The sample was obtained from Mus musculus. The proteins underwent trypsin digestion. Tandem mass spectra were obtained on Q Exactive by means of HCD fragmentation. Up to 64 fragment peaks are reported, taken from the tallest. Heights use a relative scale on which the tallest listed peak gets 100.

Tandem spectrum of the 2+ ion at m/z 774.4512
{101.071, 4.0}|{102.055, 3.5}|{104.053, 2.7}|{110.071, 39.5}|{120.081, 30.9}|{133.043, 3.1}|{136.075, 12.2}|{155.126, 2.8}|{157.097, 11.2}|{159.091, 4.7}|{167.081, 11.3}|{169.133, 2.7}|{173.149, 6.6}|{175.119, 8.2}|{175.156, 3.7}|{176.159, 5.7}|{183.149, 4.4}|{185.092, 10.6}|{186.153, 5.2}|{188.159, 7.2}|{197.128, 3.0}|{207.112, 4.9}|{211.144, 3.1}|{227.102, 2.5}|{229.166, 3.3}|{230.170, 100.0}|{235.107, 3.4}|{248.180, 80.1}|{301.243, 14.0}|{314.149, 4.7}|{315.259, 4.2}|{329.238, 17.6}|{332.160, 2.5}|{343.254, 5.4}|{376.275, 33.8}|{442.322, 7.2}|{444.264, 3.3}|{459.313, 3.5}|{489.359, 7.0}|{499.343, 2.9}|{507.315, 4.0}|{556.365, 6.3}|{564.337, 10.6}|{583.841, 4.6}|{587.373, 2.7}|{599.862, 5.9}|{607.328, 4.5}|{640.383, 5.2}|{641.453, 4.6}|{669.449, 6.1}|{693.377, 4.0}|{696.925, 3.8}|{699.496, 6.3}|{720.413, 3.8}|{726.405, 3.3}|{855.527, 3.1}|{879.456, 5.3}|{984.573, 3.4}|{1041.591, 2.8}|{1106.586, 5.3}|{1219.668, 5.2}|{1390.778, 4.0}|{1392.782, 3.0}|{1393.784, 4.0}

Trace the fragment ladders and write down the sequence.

In neutral form, the 2+ precursor at m/z 774.4512 has a mass of 1546.888 Da.

For the y series, read from the C-terminus and start from water plus a proton (19.018):
y1 376.275: +357.257 = K(+229.16)
y2 507.315: +131.040 = M
y3 564.337: +57.022 = G
y4 693.377: +129.040 = E
y5 879.456: +186.079 = W
y(n) 1106.586: +227.130 = maybe A + R, or L/I + N, or Q + V; order not shown
y(n) 1219.668: +113.082 = L/I
Going from the last y ion to the whole peptide (MH+): 328.23 = V with the terminal +229.16

Here is the b series, read from the N-terminus and starting from a proton (1.007):
b1 329.238: +328.231 = V with the terminal +229.16
b2 442.322: +113.084 = L/I
b3 499.343: +57.021 = G
b4 556.365: +57.022 = G
b5 669.449: +113.084 = L/I
b6 855.527: +186.078 = W
b7 984.573: +129.046 = E
b8 1041.591: +57.018 = G
Gap between the last b ion and the whole peptide (MH+, less water): 488.29 = maybe K(+229.16) + M; order not shown

The matching peptide is (+229.16)-VLGGLWEGMK(+229.16); 1546.895 Da is its calculated mass. The mass differences alone cannot distinguish L from I.

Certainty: almost certain, 99%
Peaks accounted for:
- 376.275: y(1)+
- 507.315: y(2)+
- 564.337: y(3)+
- 693.377: y(4)+
- 879.456: y(5)+
- 1106.586: y(8)+
- 1219.668: y(9)+
- 329.238: b(1)+
- 442.322: b(2)+
- 499.343: b(3)+
- 556.365: b(4)+
- 669.449: b(5)+
- 855.527: b(6)+
- 984.573: b(7)+
- 1041.591: b(8)+
- 301.243: a(1)+
- 641.453: a(5)+
- 102.055: imm. E
- 104.053: imm. M
- 159.091: imm. W
- 230.170: intact tag